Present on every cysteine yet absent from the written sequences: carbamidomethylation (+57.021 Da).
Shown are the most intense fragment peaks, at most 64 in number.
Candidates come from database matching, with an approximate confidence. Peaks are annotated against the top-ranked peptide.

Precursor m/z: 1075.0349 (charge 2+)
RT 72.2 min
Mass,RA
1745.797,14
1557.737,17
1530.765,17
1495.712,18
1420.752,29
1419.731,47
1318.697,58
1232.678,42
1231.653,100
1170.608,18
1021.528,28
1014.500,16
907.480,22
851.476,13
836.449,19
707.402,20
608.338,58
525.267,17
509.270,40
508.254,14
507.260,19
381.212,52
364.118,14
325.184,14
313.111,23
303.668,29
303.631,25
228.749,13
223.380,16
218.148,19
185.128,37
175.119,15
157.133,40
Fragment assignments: y2 +AK at 218.15; y3 +Y at 381.21; y4 +Q at 509.27; y5 +V at 608.34; y6 +V at 707.40; y7 +E at 836.45; y8 +A at 907.48; y9 +N at 1021.53; y11 +PL at 1231.65; y12 +S at 1318.70; y13 +T at 1419.73; b2 +AI at 185.13; y14-17 at 1530.77; a2 at 157.13; internal PLN at 325.18; internal PLNAE at 525.27
Proposed peptide: AIESNSQTSPLNAEVVQYAK [90%]
PTMs: none | Formula: C92H149N25O34 | Calculated monoisotopic mass: 2148.0699 Da | Precursor mass error: -6.8 ppm | Intensity explained: 64% | Source protein: F-box/LRR-repeat protein 4 (FBXL4, Q9UKA2) | Residues: 37-56 | Protein's organism: Homo sapiens | Precursor neutral mass: 2148.055 Da

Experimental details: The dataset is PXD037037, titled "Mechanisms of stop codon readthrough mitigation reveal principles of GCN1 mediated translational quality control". The study's record names Caenorhabditis elegans and Homo sapiens. Enzyme: trypsin. These are HCD spectra acquired on Q Exactive HF.